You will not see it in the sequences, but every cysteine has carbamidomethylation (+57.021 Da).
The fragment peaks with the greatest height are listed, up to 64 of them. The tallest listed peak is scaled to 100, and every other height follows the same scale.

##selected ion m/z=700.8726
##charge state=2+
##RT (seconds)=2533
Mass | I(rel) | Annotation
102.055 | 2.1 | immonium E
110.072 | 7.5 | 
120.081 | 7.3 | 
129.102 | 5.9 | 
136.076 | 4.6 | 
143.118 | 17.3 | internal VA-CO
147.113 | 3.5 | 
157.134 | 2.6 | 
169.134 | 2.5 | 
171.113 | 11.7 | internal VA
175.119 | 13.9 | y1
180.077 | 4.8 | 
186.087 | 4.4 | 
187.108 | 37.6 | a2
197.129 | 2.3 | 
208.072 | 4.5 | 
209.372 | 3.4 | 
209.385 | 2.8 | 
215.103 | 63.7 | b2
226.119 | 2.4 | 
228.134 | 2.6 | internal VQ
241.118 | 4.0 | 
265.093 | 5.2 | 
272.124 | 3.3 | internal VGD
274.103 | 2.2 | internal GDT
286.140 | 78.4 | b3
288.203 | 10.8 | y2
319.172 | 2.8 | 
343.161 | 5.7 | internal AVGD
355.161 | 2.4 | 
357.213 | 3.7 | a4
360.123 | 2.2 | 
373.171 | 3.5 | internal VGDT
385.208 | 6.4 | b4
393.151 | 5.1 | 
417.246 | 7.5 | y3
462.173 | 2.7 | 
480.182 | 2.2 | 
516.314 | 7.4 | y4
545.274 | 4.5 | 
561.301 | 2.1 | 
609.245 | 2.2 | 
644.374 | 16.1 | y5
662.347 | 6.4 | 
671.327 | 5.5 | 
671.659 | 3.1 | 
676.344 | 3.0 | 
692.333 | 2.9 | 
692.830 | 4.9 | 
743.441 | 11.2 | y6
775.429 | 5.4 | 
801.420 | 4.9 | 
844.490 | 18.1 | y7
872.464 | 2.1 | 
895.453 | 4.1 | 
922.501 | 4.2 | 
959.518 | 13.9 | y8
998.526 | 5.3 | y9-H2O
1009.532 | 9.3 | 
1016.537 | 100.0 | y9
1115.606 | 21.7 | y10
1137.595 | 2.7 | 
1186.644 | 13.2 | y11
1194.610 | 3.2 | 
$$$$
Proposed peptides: {"DVAVGDTVQVEIR": 0.99}
Mods: none; Monoisotopic mass: 1399.7307 Da; Precursor mass error: -0.0 ppm; Backbone bonds with an ion: 11 of 12; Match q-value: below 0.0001; Protein's organism: Cupriavidus necator; Precursor neutral mass: 1399.731 Da

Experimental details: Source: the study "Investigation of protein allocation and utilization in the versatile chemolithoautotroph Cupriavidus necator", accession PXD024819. Organism: Cupriavidus necator H16. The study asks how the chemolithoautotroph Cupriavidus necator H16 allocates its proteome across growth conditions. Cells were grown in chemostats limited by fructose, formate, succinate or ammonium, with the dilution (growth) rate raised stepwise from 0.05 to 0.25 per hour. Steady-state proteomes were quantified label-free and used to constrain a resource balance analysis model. Conditions of this sample: strain: H16 (DSM 428); genome: GCA_000009285.2; material: whole cells; setting: chemostat steady state; medium: minimal medium, ammonium limitation (fructose carbon source); dilution rate: 0.20 per hour. Proteins were subjected to digestion with trypsin. Which instrument and fragmentation? Q Exactive HF and HCD.